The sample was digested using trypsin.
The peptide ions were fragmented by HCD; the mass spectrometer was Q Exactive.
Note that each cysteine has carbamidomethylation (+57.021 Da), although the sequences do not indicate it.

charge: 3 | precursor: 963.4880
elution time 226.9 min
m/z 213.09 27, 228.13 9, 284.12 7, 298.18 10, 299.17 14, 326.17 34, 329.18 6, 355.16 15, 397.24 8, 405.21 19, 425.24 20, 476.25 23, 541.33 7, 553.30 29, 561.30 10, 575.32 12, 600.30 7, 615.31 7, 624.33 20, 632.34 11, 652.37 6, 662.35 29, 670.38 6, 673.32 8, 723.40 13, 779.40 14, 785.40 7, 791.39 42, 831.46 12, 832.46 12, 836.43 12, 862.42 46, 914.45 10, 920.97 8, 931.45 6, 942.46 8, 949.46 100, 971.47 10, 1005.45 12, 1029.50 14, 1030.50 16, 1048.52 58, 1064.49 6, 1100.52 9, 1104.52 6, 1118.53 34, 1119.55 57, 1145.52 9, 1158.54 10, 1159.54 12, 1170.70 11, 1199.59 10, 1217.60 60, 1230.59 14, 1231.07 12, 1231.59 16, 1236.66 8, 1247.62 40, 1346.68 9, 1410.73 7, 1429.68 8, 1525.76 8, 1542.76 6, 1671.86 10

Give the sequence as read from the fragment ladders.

Converting the precursor at m/z 963.4880 (3+) to neutral mass gives 2887.442 Da.

y series read C-terminus first; origin at water plus a proton (19.018):
y 405.21: +386.19 = a stretch that the mass alone does not identify
y 476.25: +71.04 = A
y 575.32: +99.07 = V
y 662.35: +87.03 = S
y 791.39: +129.04 = E
y 862.42: +71.03 = A
y 949.46: +87.04 = S
y 1048.52: +99.06 = V
y 1119.55: +71.03 = A
y 1247.62: +128.07 = Q
y 1346.68: +99.06 = V
y 1671.86: +325.18 = a stretch that the mass alone does not identify
Last y -> MH+ (whole peptide): 1216.59 = a stretch that the mass alone does not identify

Series: b; read from: N-terminus; start: a proton (1.007):
b 541.33: +540.32 = a stretch that the mass alone does not identify
b 670.38: +129.05 = E
b 785.40: +115.02 = D
b 914.45: +129.05 = E
b 971.47: +57.02 = G
b 1118.53: +147.06 = F
b 1217.60: +99.07 = V
b 1429.68: +212.08 = tentatively D + P, order unknown
b 1542.76: +113.08 = L/I

Reading, N- to C-terminus: [540.32 Da]EDEGFV[212.08 Da]LVQAVSAESVA[386.19 Da] (unresolved stretches are given as masses). L is written for L/I.

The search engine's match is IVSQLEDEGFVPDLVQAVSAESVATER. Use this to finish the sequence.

IVSQL weighs 540.327, for the gap of 540.32.
PD weighs 212.080, for the gap of 212.08.
TER weighs 386.191, for the gap of 386.19.
The peptide's calculated mass is 2887.445 Da.

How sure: 0.99
Peak assignments: y(3)+ (405.21), y(4)+ (476.25), y(5)+ (575.32), y(6)+ (662.35), y(7)+ (791.39), y(8)+ (862.42), y(9)+ (949.46), y(10)+ (1048.52), y(11)+ (1119.55), y(12)+ (1247.62), y(13)+ (1346.68), y(16)+ (1671.86), y(16)++ (836.43), b(5)+ (541.33), b(6)+ (670.38), b(7)+ (785.40), b(8)+ (914.45), b(9)+ (971.47), b(10)+ (1118.53), b(11)+ (1217.60), b(13)+ (1429.68), b(14)+ (1542.76), y(9)-H2O+ (931.45), y(12)-NH3+ (1230.59), y(12)-H2O++ (615.31), b(6)-H2O+ (652.37), b(10)-H2O+ (1100.52), b(11)-H2O+ (1199.59), internal-PD (213.09), internal-VQ (228.13), internal-VQA (299.17), internal-PDL (326.17), internal-SQL (329.18), internal-VPDL (425.24), internal-PDLVQ (553.30), internal-PDLVQA (624.33), y(12)-NH3+ iso1 (1231.59)